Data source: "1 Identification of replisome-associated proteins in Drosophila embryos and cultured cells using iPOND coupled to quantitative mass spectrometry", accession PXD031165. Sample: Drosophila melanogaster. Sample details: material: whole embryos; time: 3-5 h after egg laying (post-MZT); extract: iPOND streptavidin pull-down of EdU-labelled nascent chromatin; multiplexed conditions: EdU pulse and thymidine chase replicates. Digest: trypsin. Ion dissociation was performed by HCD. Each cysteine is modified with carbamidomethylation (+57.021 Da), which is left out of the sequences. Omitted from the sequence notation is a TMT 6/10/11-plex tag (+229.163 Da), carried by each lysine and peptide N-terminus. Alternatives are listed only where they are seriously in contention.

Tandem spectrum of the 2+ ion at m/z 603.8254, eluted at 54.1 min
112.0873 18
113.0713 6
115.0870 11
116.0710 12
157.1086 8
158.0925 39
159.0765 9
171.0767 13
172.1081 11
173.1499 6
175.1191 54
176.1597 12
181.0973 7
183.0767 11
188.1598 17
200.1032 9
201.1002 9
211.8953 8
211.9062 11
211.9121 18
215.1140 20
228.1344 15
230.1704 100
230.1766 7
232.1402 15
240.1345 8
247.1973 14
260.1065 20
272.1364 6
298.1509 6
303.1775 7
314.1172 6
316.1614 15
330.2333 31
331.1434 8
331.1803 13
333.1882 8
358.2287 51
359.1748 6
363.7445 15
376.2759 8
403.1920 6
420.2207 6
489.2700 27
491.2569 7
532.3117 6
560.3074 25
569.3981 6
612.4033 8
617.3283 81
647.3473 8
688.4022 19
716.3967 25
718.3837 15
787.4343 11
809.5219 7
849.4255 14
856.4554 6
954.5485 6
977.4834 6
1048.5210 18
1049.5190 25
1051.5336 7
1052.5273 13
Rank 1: QMAGVASTGR, 0.99
PTMs: only the fixed ones
Elemental formula: C46[13C]4H88N15[15N]O16S
Theoretical neutral mass: 1205.6389 Da
Precursor error: -2.2 ppm
Matched intensity: 65%
Neutral mass: 1205.636 Da
Order taken from the database: none
What each peak is: imm R-NH3 112.0873 | y1-H2O 157.1086 | y1-NH3 158.0925 | AS internal 159.0765 | y1 175.1191 | y2-NH3 215.1140 | AGV internal 228.1344 | tag ion 230.1704 | y2 232.1402 | MAG internal 260.1065 | y3-NH3 316.1614 | a1 330.2333 | y3 333.1882 | b1 358.2287 | MAGV internal 359.1748 | y4-NH3 403.1920 | y4 420.2207 | b2 489.2700 | y5 491.2569 | a3 532.3117 | b3 560.3074 | b4 617.3283 | y7 647.3473 | a5 688.4022 | b5 716.3967 | y8 718.3837 | b6 787.4343 | y9 849.4255 | b7-H2O 856.4554